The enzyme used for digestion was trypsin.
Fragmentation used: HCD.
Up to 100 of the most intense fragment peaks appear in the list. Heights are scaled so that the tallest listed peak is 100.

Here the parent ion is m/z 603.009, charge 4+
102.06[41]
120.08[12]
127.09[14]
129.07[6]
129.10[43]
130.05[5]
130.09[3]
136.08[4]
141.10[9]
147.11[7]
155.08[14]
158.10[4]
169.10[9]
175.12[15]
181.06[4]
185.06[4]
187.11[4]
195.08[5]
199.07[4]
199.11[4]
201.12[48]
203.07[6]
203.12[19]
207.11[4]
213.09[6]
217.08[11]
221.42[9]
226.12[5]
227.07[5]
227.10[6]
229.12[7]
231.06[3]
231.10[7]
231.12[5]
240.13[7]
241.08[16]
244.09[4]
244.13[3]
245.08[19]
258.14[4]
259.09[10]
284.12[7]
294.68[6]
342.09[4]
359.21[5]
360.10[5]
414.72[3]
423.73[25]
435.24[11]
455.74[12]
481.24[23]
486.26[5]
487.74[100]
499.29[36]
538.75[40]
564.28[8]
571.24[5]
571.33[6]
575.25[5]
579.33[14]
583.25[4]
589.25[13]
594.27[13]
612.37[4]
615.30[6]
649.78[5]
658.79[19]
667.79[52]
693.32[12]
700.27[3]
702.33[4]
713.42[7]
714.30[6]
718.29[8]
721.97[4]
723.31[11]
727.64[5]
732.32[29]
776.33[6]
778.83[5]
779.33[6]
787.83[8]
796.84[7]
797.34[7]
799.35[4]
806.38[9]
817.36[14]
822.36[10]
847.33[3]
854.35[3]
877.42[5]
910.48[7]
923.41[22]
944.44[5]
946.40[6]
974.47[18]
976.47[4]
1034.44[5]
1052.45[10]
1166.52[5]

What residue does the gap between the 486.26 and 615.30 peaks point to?
Subtraction gives 129.04, which matches the residue mass of glutamate (E) (129.04).

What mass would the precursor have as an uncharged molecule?
2408.007 Da, the result of (m/z minus 1.00728) times 4.

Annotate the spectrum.
* 102.06 = imm(E)
* 175.12 = y1
* 201.12 = a2
* 229.12 = b2
* 294.68 = y5 2+
* 342.09 = internal-EDD-H2O
* 359.21 = y6 2+
* 360.10 = internal-EDD
* 414.72 = y7-H2O 2+
* 423.73 = y7 2+
* 481.24 = y8 2+
* 486.26 = b4
* 538.75 = y9 2+
* 571.33 = y5-NH3
* 594.27 = y10-H2O 2+
* 615.30 = b5
* 658.79 = y11-H2O 2+
* 667.79 = y11 2+
* 702.33 = b6
* 723.31 = y12-H2O 2+
* 727.64 = y18 3+
* 732.32 = y12 2+
* 787.83 = y13-H2O 2+
* 796.84 = y13 2+
* 797.34 = y13 2+ M+1
* 799.35 = b7-H2O
* 817.36 = b7
* 854.35 = y14 2+
* 944.44 = y8-NH3
* 946.40 = b8

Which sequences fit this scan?
DIKEESDEEEEDDEESGRLR [confident, 99%]

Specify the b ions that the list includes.
b2, b4, b5, b6, b7 and b8.